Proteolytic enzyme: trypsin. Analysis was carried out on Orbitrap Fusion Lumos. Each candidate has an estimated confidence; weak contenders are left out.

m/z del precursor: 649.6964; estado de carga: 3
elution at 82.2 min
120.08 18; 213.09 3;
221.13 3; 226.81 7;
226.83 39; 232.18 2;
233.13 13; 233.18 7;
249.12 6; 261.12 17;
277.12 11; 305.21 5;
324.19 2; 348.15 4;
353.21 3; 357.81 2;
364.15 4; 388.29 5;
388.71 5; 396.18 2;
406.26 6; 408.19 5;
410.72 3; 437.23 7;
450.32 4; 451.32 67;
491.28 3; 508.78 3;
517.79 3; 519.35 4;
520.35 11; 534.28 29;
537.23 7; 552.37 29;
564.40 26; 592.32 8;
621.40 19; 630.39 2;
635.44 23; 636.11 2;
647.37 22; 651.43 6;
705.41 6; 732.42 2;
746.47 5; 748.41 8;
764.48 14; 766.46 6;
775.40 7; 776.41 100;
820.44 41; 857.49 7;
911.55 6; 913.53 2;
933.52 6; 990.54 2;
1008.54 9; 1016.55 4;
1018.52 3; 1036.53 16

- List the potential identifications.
  [TMTpro]-ADTLDITFDVTK[TMTpro] - 0.90

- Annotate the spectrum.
  451.32 (y1), 552.37 (y2), 651.43 (y3), 766.46 (y4), 913.53 (y5), 491.28 (b2), 592.32 (b3), 705.41 (b4), 820.44 (b5), 933.52 (b6), 1016.55 (b7-H2O), 364.15 (internal TFD), 120.08 (immonium F), 305.21 (intact tag)

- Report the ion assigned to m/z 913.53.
  That peak, m/z 913.53, is y5: the last 5 residues (FDVTK), charge 1+.

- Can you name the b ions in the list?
  b2, b3, b4, b5 and b6.